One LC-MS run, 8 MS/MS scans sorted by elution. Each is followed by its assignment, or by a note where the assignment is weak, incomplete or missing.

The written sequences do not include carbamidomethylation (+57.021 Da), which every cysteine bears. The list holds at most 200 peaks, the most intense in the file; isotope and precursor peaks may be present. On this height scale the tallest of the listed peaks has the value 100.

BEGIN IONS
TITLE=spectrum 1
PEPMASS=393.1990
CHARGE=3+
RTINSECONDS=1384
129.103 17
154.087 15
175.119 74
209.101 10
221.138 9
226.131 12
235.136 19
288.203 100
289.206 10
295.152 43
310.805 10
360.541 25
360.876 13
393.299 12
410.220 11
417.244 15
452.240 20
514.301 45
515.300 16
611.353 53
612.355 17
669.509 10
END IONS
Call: RS[+79.9663]SRPPEIR - uncertain, 60% / RSS[+79.9663]RPPEIR - outside chance, 35%
Same sequence; the site is what is uncertain.
Explained peaks, taking the likeliest candidate: {"175.12": "y1", "288.20": "y2", "417.24": "y3", "514.30": "y4", "611.35": "y5", "226.13": "b2-H3PO4", "235.14": "b4-H3PO4^2", "360.54": "precursor-H3PO4^3", "289.21": "y2 isotope", "360.88": "precursor-H3PO4^3 isotope", "515.30": "y4 isotope", "612.36": "y5 isotope"}

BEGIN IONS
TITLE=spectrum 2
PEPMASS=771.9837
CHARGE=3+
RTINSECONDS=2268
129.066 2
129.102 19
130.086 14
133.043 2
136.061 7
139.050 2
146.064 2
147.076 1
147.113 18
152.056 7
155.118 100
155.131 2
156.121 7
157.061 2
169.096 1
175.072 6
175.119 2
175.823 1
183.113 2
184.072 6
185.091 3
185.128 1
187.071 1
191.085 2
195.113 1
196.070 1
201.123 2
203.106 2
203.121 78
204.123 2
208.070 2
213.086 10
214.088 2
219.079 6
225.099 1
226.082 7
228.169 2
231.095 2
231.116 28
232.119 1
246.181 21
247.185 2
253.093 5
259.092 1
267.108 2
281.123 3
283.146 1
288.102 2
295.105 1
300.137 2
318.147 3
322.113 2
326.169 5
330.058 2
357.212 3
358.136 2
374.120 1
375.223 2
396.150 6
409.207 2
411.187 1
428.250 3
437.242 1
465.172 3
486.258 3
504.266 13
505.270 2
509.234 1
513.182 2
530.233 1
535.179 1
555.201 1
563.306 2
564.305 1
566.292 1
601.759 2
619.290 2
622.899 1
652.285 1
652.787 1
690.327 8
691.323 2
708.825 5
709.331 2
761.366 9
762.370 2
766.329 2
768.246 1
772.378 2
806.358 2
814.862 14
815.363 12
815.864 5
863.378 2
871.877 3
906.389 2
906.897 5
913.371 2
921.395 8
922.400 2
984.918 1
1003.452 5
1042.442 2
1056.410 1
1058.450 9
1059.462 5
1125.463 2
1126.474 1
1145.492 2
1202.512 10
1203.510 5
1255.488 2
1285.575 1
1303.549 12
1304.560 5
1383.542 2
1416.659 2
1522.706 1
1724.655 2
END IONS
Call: VMSSS[+79.9663]NPDLTGSHCAADEEVK - favoured, 80% / VMSS[+79.9663]SNPDLTGSHCAADEEVK - outside chance, 15%
Same sequence; the site is what is uncertain.
Explained peaks, taking the likeliest candidate: {"147.11": "y1", "246.18": "y2", "375.22": "y3", "504.27": "y4", "619.29": "y5", "690.33": "y6", "761.37": "y7", "921.40": "y8", "1058.45": "y9", "1145.49": "y10", "1202.51": "y11", "601.76": "y11^2", "1303.55": "y12", "652.29": "y12^2", "1416.66": "y13", "708.83": "y13^2", "766.33": "y14^2", "814.86": "y15^2", "871.88": "y16^2", "231.12": "b2", "318.15": "b3", "129.10": "y1-H2O", "130.09": "y1-NH3", "228.17": "y2-H2O", "357.21": "y3-H2O", "486.26": "y4-H2O", "806.36": "y15-NH3^2", "863.38": "y16-NH3^2", "906.39": "y17-H3PO4^2", "300.14": "b3-H2O", "203.12": "a2", "147.08": "int SS-CO", "157.06": "int SS-H2O", "175.07": "int SS", "185.09": "int PD-CO", "187.07": "int AD", "191.09": "int MS-CO", "213.09": "int PD", "219.08": "int MS", "225.10": "int SH", "231.10": "int EE-CO", "259.09": "int EE", "326.17": "int PDL", "374.12": "int DEE", "133.04": "Imm-C(cam)", "204.12": "a2 isotope", "214.09": "int PD isotope", "232.12": "b2 isotope", "247.19": "y2 isotope", "505.27": "y4 isotope", "652.79": "y12^2 isotope", "709.33": "y13^2 isotope", "762.37": "y7 isotope", "815.36": "y15^2 isotope", "815.86": "y15^2 2nd isotope", "922.40": "y8 isotope", "1059.46": "y9 isotope", "1203.51": "y11 isotope", "1304.56": "y12 isotope"}

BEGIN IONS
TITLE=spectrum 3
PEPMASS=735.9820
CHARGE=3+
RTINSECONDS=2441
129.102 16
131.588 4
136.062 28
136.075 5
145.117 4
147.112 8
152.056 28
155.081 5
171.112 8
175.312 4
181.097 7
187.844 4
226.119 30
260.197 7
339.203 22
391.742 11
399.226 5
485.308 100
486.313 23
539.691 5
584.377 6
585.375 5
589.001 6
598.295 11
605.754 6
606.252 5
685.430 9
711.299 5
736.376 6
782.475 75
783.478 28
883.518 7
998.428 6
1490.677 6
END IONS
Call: KRDS[+79.9663]ESES[+79.9663]DETPTVPQLK - outside chance, 30% / KRDS[+79.9663]ES[+79.9663]ESDETPTVPQLK - outside chance, 30% / KRDSES[+79.9663]ES[+79.9663]DETPTVPQLK - outside chance, 15% / KRDS[+79.9663]ESESDET[+79.9663]PTVPQLK - outside chance, 5%
Same sequence; the site is what is uncertain.
Explained peaks, taking the likeliest candidate: {"147.11": "y1", "260.20": "y2", "485.31": "y4", "584.38": "y5", "685.43": "y6", "782.48": "y7", "391.74": "y7^2", "883.52": "y8", "129.10": "y1-H2O", "598.30": "b5-H3PO4", "226.12": "int PQ", "339.20": "int PQL", "399.23": "int TPTV", "486.31": "y4 isotope", "585.38": "y5 isotope", "783.48": "y7 isotope"}

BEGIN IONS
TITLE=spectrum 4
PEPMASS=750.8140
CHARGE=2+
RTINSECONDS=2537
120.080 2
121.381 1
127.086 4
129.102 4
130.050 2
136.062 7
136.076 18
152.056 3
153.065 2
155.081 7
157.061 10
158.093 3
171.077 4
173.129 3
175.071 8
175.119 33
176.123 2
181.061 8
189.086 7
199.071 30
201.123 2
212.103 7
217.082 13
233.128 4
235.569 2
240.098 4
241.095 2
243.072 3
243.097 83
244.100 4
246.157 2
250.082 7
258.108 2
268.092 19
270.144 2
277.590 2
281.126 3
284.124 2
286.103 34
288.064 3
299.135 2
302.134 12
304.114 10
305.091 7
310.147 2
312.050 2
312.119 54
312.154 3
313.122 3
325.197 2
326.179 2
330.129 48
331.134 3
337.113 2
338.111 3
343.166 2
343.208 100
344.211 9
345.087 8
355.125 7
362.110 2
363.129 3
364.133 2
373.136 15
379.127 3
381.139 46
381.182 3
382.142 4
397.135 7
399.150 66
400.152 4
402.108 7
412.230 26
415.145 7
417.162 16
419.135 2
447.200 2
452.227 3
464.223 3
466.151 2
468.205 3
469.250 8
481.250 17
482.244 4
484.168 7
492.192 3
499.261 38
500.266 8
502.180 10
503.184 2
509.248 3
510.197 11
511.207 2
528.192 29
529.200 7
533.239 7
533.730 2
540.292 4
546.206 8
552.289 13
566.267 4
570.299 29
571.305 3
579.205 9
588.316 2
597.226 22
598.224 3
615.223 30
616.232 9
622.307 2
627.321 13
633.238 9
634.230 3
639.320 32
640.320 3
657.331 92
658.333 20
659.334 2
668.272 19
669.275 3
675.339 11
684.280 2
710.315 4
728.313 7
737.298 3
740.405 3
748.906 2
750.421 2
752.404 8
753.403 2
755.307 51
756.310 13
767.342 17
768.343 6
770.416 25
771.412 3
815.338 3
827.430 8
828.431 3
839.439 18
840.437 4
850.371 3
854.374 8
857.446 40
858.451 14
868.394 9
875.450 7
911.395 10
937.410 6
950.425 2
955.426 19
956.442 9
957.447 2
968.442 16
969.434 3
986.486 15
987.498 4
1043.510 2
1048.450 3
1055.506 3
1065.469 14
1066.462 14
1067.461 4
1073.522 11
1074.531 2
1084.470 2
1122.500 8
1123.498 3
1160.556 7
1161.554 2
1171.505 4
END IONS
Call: [+42.0106]-AESSESLSASS[+79.9663]PAR - secure, 98%
Explained peaks: {"175.12": "y1", "246.16": "y2", "343.21": "y3", "668.27": "y6", "755.31": "y7", "868.39": "y8", "955.43": "y9", "1084.47": "y10", "1171.51": "y11", "243.10": "b2", "330.13": "b3", "417.16": "b4", "546.21": "b5", "633.24": "b6", "158.09": "y1-NH3", "325.20": "y3-H2O", "326.18": "y3-NH3", "412.23": "y4-H3PO4", "492.19": "y4-H2O", "499.26": "y5-H3PO4", "570.30": "y6-H3PO4", "657.33": "y7-H3PO4", "737.30": "y7-H2O", "770.42": "y8-H3PO4", "857.45": "y9-H3PO4", "937.41": "y9-H2O", "986.49": "y10-H3PO4", "533.73": "y10-H2O^2", "1073.52": "y11-H3PO4", "1160.56": "y12-H3PO4", "312.12": "b3-H2O", "399.15": "b4-H2O", "528.19": "b5-H2O", "615.22": "b6-H2O", "728.31": "b7-H2O", "815.34": "b8-H2O", "302.13": "a3", "157.06": "int SS-H2O", "173.13": "int SL-CO", "175.07": "int SS", "189.09": "int ES-CO", "199.07": "int ES-H2O", "201.12": "int SL", "217.08": "int ES", "286.10": "int ESS-H2O", "304.11": "int ESS", "176.12": "y1 isotope", "244.10": "b2 isotope", "313.12": "b3-H2O isotope", "331.13": "b3 isotope", "344.21": "y3 isotope", "400.15": "b4-H2O isotope", "500.27": "y5-H3PO4 isotope", "529.20": "b5-H2O isotope", "571.31": "y6-H3PO4 isotope", "616.23": "b6-H2O isotope", "658.33": "y7-H3PO4 isotope", "659.33": "y7-H3PO4 2nd isotope", "669.28": "y6 isotope", "756.31": "y7 isotope", "771.41": "y8-H3PO4 isotope", "858.45": "y9-H3PO4 isotope", "1074.53": "y11-H3PO4 isotope", "1161.55": "y12-H3PO4 isotope"}

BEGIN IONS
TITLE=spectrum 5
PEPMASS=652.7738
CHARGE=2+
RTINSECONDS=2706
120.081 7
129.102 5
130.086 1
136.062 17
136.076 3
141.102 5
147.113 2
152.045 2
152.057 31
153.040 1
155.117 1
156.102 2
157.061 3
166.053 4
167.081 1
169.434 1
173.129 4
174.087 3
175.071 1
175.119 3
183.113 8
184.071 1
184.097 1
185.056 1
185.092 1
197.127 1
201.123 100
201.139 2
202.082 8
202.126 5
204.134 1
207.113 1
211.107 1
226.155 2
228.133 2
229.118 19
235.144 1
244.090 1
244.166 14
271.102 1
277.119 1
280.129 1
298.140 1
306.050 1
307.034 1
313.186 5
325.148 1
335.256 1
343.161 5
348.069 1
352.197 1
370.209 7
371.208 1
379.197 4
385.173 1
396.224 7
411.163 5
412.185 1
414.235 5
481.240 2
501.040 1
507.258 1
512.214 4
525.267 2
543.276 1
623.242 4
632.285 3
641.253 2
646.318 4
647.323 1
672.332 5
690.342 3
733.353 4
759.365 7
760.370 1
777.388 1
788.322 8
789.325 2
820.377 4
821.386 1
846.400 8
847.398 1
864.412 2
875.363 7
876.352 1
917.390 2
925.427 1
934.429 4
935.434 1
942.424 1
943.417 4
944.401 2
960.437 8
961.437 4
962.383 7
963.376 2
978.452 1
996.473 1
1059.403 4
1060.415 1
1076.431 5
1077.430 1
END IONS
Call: DLNSSFETS[+79.9663]PK - secure, 99%
Explained peaks: {"147.11": "y1", "244.17": "y2", "411.16": "y3", "512.21": "y4", "641.25": "y5", "788.32": "y6", "875.36": "y7", "962.38": "y8", "1076.43": "y9", "229.12": "b2", "343.16": "b3", "129.10": "y1-H2O", "130.09": "y1-NH3", "226.16": "y2-H2O", "313.19": "y3-H3PO4", "414.24": "y4-H3PO4", "543.28": "y5-H3PO4", "623.24": "y5-H2O", "690.34": "y6-H3PO4", "777.39": "y7-H3PO4", "864.41": "y8-H3PO4", "978.45": "y9-H3PO4", "1059.40": "y9-NH3", "211.11": "b2-H2O", "325.15": "b3-H2O", "412.19": "b4-H2O", "201.12": "a2", "157.06": "int SS-H2O", "174.09": "int NS-CO", "175.07": "int SS", "184.07": "int NS-H2O", "202.08": "int NS", "228.13": "int LN", "277.12": "int FE", "120.08": "Imm-F", "202.13": "a2 isotope", "789.33": "y6 isotope", "1060.42": "y9-NH3 isotope", "1077.43": "y9 isotope"}

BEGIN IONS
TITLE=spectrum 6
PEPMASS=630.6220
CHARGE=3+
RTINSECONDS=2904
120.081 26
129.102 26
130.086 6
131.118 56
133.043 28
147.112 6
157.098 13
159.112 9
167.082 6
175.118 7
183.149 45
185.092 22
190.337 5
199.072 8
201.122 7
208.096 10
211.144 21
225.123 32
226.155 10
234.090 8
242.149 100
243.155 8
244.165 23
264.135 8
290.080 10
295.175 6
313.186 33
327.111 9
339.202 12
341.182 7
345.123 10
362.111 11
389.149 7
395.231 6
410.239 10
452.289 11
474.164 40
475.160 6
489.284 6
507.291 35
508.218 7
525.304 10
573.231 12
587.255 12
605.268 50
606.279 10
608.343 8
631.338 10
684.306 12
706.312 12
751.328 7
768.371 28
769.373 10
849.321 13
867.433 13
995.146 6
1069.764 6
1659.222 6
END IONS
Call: LQPLPSCEVCTPPS[+79.9663]PK - secure, 99%
Explained peaks: {"147.11": "y1", "244.17": "y2", "508.22": "y4", "605.27": "y5", "706.31": "y6", "242.15": "b2", "339.20": "b3", "452.29": "b4", "129.10": "y1-H2O", "130.09": "y1-NH3", "226.16": "y2-H2O", "313.19": "y3-H3PO4", "157.10": "y3-H3PO4^2", "410.24": "y4-H3PO4", "507.29": "y5-H3PO4", "587.26": "y5-H2O", "608.34": "y6-H3PO4", "768.37": "y7-H3PO4", "849.32": "y7-NH3", "867.43": "y8-H3PO4", "225.12": "b2-NH3", "167.08": "int PS-H2O", "183.15": "int PL-CO", "185.09": "int PS", "211.14": "int PL", "290.08": "int CE", "327.11": "int PSC-H2O", "345.12": "int PSC", "362.11": "int PPS[+79.9663]", "389.15": "int CEV", "395.23": "int PLPS", "474.16": "int PSCE", "573.23": "int PSCEV", "133.04": "Imm-C(cam)", "243.16": "b2 isotope", "769.37": "y7-H3PO4 isotope"}

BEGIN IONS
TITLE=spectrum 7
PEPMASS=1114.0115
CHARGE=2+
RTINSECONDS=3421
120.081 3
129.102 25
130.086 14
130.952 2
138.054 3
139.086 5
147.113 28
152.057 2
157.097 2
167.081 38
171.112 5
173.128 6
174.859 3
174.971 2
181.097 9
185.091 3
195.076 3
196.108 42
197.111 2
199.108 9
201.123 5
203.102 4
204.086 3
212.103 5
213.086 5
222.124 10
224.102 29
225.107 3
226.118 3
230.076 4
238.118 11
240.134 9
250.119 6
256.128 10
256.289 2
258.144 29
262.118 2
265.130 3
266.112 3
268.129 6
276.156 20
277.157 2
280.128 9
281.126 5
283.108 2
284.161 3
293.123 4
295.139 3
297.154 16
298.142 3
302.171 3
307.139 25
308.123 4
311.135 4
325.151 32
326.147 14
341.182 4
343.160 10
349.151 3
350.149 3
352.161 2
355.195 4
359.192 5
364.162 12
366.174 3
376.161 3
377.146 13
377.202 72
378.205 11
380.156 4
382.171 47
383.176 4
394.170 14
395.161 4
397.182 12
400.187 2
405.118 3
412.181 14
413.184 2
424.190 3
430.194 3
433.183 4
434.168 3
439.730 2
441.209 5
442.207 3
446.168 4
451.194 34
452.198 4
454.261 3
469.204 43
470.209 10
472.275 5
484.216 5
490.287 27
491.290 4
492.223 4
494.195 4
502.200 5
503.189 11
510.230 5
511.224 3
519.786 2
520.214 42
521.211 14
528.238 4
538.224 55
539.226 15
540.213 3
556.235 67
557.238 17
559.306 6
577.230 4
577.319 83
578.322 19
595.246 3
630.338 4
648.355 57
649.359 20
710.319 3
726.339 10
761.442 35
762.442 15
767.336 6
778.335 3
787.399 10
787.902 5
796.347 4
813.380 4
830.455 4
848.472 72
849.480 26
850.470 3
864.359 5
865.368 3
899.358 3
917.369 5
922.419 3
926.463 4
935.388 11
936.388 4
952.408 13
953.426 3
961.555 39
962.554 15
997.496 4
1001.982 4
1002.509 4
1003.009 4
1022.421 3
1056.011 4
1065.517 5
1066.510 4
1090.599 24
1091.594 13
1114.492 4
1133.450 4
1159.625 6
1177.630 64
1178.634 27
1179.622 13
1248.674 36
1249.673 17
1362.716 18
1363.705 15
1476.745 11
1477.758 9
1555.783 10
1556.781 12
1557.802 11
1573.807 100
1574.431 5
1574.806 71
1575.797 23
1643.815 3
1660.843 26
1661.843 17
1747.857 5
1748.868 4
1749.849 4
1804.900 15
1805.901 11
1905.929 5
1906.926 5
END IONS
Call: GS[+79.9663]PTGSSPNNASELSLASLTEK - probable, 90% / GSPT[+79.9663]GSSPNNASELSLASLTEK - outside chance, 5%
Same sequence; the site is what is uncertain.
Explained peaks, taking the likeliest candidate: {"147.11": "y1", "276.16": "y2", "377.20": "y3", "490.29": "y4", "577.32": "y5", "648.36": "y6", "761.44": "y7", "848.47": "y8", "961.56": "y9", "1090.60": "y10", "1177.63": "y11", "1248.67": "y12", "1362.72": "y13", "1476.75": "y14", "1573.81": "y15", "787.40": "y15^2", "1660.84": "y16", "1747.86": "y17", "1804.90": "y18", "1905.93": "y19", "129.10": "y1-H2O", "130.09": "y1-NH3", "258.14": "y2-H2O", "359.19": "y3-H2O", "472.28": "y4-H2O", "559.31": "y5-H2O", "630.34": "y6-H2O", "830.46": "y8-H2O", "1159.63": "y11-H2O", "1555.78": "y15-H2O", "1556.78": "y15-NH3", "1643.82": "y16-NH3", "224.10": "b3-H3PO4", "325.15": "b4-H3PO4", "405.12": "b4-H2O", "382.17": "b5-H3PO4", "469.20": "b6-H3PO4", "556.24": "b7-H3PO4", "767.34": "b9-H3PO4", "952.41": "b11-H3PO4", "157.10": "int SP-CO", "167.08": "int SP-H2O", "171.11": "int PT-CO", "173.13": "int LS-CO", "181.10": "int PT-H2O", "185.09": "int SP", "199.11": "int PT", "201.12": "int LS", "212.10": "int PN", "238.12": "int PTG-H2O", "256.13": "int PTG", "284.16": "int SLT-H2O", "302.17": "int SLT", "326.15": "int PNN", "343.16": "int PTGS", "397.18": "int PNNA", "430.19": "int PTGSS", "484.22": "int PNNAS", "225.11": "b3-H3PO4 isotope", "277.16": "y2 isotope", "378.21": "y3 isotope", "383.18": "b5-H3PO4 isotope", "470.21": "b6-H3PO4 isotope", "491.29": "y4 isotope", "557.24": "b7-H3PO4 isotope", "578.32": "y5 isotope", "649.36": "y6 isotope", "762.44": "y7 isotope", "787.90": "y15^2 isotope", "849.48": "y8 isotope", "962.55": "y9 isotope", "1091.59": "y10 isotope", "1178.63": "y11 isotope", "1249.67": "y12 isotope", "1477.76": "y14 isotope", "1574.81": "y15 isotope", "1575.80": "y15 2nd isotope", "1661.84": "y16 isotope", "1748.87": "y17 isotope", "1805.90": "y18 isotope", "1906.93": "y19 isotope"}

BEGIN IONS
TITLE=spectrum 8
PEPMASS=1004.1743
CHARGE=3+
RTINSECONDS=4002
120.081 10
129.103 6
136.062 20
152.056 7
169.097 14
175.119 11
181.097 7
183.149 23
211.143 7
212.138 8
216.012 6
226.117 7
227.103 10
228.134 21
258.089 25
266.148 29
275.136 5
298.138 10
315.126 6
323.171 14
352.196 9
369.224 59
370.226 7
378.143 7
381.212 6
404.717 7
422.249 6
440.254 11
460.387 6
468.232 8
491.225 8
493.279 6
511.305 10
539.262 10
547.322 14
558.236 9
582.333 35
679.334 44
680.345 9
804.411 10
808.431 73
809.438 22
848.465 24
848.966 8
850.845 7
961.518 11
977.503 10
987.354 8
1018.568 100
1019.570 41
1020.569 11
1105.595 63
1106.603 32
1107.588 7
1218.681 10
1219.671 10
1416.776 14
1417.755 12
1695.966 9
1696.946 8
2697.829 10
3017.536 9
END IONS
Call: GAVEGPPAPALPCPIS[+79.9663]PTLSPLPEAAAPPR - probable, 90%
Explained peaks: {"175.12": "y1", "369.22": "y3", "440.25": "y4", "511.31": "y5", "582.33": "y6", "808.43": "y8", "404.72": "y8^2", "1018.57": "y10", "1105.60": "y11", "1218.68": "y12", "1416.78": "y14", "228.13": "b3", "679.33": "b8", "352.20": "y3-NH3", "422.25": "y4-H2O", "848.47": "y17-H3PO4^2", "169.10": "int PA", "183.15": "int LP-CO", "211.14": "int LP", "227.10": "int PE", "258.09": "int PC", "266.15": "int PPA", "298.14": "int PEA", "323.17": "int GPPA", "378.14": "int PIS[+79.9663]", "539.26": "int PALPC", "547.32": "int PPAPAL", "370.23": "y3 isotope", "809.44": "y8 isotope", "848.97": "y17-H3PO4^2 isotope", "1019.57": "y10 isotope", "1020.57": "y10 2nd isotope", "1106.60": "y11 isotope"}

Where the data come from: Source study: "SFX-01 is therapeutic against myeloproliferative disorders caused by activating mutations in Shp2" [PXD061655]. The specimen is from Mus musculus. The study tests whether the sulforaphane complex SFX-01 inhibits hyperactive Shp2 in a Ptpn11 D61G mouse model of Noonan syndrome. For phosphoproteomics, CD11b+ myeloid bone marrow cells from wild-type or Ptpn11 D61G heterozygous mice were treated with PBS or 10 µM SFX-01 for 2 h, and their phosphopeptides were profiled. CD11b+ bone marrow cells lysed in 8 M urea with phosphatase inhibitors; 110 µg protein trypsin-digested; desalting and TiO2 phosphopeptide enrichment on AssayMAP Bravo; nanoLC (60 min gradient) on Q Exactive Plus, data-dependent top15. Sample details: material: CD11b+ myeloid bone marrow cells; genotype: Ptpn11 D61G heterozygous; time: 2 h; medium: serum-free medium; extract: TiO2-enriched phosphopeptides. For digestion, trypsin was used.